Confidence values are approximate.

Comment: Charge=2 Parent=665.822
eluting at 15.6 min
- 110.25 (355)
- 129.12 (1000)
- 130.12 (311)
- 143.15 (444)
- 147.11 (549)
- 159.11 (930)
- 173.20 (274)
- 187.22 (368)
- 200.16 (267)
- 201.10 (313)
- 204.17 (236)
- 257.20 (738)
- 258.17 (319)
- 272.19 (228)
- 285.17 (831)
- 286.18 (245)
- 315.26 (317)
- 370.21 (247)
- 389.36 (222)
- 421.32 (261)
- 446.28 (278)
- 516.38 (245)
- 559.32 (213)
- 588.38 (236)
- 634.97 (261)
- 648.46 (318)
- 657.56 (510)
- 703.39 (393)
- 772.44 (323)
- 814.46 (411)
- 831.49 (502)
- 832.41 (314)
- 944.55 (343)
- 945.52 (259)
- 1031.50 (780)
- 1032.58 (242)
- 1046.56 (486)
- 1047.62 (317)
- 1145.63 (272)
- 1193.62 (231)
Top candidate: HFTEEQLNQGK 99%
Chemical formula: C57H87N17O20 | Theoretical neutral mass: 1329.6313 Da | Bonds covered: 7 of 10 | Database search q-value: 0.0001 | Protein match: Calponin-homology (CH) domain-containing protein (A0A913WXF5) | Species: Exaiptasia diaphana | Measured neutral mass: 1329.629 Da | Residues the ladder does not order: E4-Q6, N8-Q9
Peaks accounted for: y1 (147.11), y2 (204.17), y4 (446.28), y5 (559.32), y8 (945.52), y9 (1046.56), y10 (1193.62), b2 (285.17), b6 (772.44), y1-H2O (129.12), y10-H2O++ (588.38), a2 (257.20), y9 isotope (1047.62)

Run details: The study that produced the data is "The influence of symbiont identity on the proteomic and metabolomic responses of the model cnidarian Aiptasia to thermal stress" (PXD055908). Sample: Exaiptasia diaphana. Conditions of this sample: material: host tissue fraction (symbionts removed). Digestion: trypsin. The measurements used Orbitrap Fusion Lumos as the mass spectrometer and HCD for fragmentation. MS2 resolution: low (0.5 m/z tolerance).